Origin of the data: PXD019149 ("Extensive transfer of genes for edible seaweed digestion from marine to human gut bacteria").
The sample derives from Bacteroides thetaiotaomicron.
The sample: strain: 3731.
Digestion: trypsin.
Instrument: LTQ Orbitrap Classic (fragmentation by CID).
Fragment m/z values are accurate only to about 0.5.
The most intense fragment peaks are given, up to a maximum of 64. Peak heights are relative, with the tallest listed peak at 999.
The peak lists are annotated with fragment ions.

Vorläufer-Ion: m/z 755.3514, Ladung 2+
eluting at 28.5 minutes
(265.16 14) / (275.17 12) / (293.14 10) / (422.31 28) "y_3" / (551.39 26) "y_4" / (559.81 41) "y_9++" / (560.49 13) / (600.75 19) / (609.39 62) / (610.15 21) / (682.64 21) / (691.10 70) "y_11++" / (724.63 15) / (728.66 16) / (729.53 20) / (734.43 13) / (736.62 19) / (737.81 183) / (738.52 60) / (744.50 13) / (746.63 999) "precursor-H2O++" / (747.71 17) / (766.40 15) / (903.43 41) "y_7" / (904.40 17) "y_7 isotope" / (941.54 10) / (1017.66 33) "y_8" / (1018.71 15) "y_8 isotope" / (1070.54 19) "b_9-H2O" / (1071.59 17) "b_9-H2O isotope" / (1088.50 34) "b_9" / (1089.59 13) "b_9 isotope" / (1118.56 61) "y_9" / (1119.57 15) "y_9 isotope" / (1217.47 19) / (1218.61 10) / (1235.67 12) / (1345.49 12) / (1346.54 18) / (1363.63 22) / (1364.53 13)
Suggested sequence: EYVTNHNTEFQK
Posterior probability: 0.99
Mods: none
Chemical formula: C66H96N18O23
Calculated mass: 1508.6896 Da
Mass error: -0.9 ppm
Share of listed intensity explained: 68%
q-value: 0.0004
Stretches of unproven order: Y2-V3, H6-T8, F10-K12